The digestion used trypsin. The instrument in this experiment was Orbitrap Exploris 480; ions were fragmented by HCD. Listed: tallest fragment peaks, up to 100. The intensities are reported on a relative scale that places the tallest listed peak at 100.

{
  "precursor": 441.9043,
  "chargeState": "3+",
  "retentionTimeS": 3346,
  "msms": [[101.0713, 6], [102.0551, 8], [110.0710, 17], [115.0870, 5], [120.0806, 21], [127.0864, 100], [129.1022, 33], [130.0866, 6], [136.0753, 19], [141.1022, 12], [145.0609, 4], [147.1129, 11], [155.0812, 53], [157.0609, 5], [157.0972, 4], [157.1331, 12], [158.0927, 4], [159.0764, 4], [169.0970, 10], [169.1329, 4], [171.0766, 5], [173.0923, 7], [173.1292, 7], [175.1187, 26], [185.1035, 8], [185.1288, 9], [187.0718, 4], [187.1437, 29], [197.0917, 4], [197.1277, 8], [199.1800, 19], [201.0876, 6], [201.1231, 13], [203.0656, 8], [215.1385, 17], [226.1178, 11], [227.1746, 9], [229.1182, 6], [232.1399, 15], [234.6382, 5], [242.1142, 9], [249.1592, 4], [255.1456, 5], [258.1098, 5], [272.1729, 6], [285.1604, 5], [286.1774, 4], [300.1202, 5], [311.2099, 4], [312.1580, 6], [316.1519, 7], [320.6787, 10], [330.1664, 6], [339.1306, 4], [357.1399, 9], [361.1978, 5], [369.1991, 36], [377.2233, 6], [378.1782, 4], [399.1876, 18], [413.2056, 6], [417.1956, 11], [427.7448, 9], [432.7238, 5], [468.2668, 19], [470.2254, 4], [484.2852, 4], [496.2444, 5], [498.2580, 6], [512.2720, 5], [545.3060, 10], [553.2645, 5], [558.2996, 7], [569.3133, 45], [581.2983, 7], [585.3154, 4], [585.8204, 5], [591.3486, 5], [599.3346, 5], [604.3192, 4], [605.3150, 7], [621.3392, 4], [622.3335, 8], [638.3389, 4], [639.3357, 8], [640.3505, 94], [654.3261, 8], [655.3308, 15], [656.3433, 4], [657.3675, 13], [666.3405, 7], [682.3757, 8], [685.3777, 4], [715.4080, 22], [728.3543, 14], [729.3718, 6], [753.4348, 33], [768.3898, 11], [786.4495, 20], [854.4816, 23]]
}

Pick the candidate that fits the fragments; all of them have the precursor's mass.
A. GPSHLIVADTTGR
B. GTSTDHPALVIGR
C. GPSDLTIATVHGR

Which one? C, GPSDLTIATVHGR. Matched b and y ion counts: 5 for A, 4 for B and 20 for C.

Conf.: 99%
Matched peaks: 127.0864 is a2, 640.3505 is y6, 155.0812 is b2, 569.3133 is y5, 369.1991 is y3, 753.4348 is y7, 187.1437 is int LT-CO, 175.1187 is y1, 854.4816 is y8, 468.2668 is y4, 215.1385 is int LT, 110.0710 is immonium H, 232.1399 is y2, 201.1231 is int TV, 157.1331 is int IA-CO, 417.1956 is int SDLT, 320.6787 is y6^2+, 427.7448 is y8^2+, 357.1399 is b4, 185.1288 is int IA, 242.1142 is b3, 203.0656 is int SD, 185.1035 is y3^2+, 197.1277 is int LT-H2O, 316.1519 is int SDL, 173.0923 is int AT, 173.1292 is int TV-CO, 666.3405 is b7-H2O, 229.1182 is int DL, 377.2233 is y7^2+, 330.1664 is int DLT, 413.2056 is int PSDL, 553.2645 is b6-H2O, 585.8204 is y11^2+ M+1, 285.1604 is y5^2+, 300.1202 is int PSD, 234.6382 is y4^2+, 585.3154 is y11^2+, 158.0927 is y1-NH3, 286.1774 is int TIA, 339.1306 is b4-H2O, 484.2852 is y9^2+, 470.2254 is b5